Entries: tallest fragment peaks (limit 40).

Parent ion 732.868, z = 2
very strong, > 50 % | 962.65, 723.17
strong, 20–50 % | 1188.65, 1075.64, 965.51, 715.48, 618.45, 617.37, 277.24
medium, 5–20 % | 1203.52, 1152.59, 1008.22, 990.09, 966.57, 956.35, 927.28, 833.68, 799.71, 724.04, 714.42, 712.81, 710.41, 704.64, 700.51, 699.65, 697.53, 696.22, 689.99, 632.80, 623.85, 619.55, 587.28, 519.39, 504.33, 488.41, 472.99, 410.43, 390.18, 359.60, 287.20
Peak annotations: 488.41: y4; 617.37: y5; 962.65: y8; 1075.64: y9; 1188.65: y10; 277.24: b2; 390.18: b3; 618.45: b5; 714.42: y6-H2O; 472.99: y8-H2O 2+; 715.48: b6-H2O
Possible sequences:
* YLLIDDDEELAR [0.99]
Modified residues: none
Molecular formula: C64H101N15O24
Theoretical neutral mass: 1463.7144 Da
Bond coverage: 6 of 11
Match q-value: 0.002
Source protein: Fructose-1,6-bisphosphatase class 3 (fbp, A0ABY6HCZ3)
Organism: Acetobacterium wieringae
Residues whose order the peaks leave open: Y1-L2, E9-R12

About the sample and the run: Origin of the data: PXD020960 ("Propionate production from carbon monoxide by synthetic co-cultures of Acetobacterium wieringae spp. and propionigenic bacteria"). Species in the dataset: Acetobacterium wieringae and Anaerotignum neopropionicum DSM 3847. The study asks how a synthetic co-culture of the carboxydotrophic acetogen Acetobacterium wieringae strain JM and the propionigenic Anaerotignum neopropionicum converts carbon monoxide into propionate. Co-cultures grown on CO with acetate were sampled for proteomics at the acetogenic phase (day 4) and at later propionigenic phases (days 11 and 15); gel lanes were cut into slices and measured separately. Recorded for this sample: strain: Acetobacterium wieringae strain JM + Anaerotignum neopropionicum DSM 3847; material: cell pellet; treatment: carbon monoxide with 20 mM acetate; medium: basal medium with 1 mM formate, 0.1 g/L yeast extract, 20 mM acetate, CO/N2/CO2 (50:30:20) headspace; time: day 15; extract: SDS lysate, in-gel trypsin digest; fraction: gel slice 1. Peptides were generated by digestion with trypsin. Spectra from LTQ Orbitrap, fragmentation method CID. Fragment masses are of low resolution, good to about 0.5 m/z.